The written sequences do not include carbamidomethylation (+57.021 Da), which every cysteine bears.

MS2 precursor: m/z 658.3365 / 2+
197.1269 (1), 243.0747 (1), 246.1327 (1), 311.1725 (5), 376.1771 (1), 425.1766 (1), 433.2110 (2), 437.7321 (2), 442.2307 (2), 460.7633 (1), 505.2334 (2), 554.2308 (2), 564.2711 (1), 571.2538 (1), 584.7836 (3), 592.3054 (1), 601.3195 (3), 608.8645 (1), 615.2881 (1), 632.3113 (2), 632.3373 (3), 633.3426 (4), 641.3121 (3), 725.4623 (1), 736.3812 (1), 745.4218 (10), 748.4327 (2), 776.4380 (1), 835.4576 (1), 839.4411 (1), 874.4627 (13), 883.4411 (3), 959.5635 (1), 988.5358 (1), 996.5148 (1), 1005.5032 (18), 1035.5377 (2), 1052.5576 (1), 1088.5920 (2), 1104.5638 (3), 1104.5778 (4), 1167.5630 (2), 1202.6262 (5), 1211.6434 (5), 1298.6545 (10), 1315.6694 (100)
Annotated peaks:
632.3373  y4
745.4218  y5 +L
874.4627  y6 +E
437.7321  y6^2+
1005.5032  y7 +M
1104.5778  y8 +V
601.3195  y9^2+ +P
311.1725  b3 +NPV
571.2538  b5 +ME
592.3054  y9-H2O^2+
554.2308  b5-NH3
1315.6694  precursor
What it could be: {"NPVMELNEK[+86.0368]R": 0.85, "none of these": 0.15}
Formula: C55H94N16O19S; Calculated monoisotopic mass: 1314.6602 Da; Precursor error: -1.3 ppm; Share of listed intensity explained: 69%; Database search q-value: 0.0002; Observed mass: 1314.658 Da; Stretches of unproven order: N7-R10

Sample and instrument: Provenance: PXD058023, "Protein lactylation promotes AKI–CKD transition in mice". Source species: Mus musculus. Recorded for this sample: material: kidney. The peptides come from proteins digested with trypsin. The spectra were recorded on timsTOF Pro. The software merged each recognised isotope cluster into one peak at charge 1.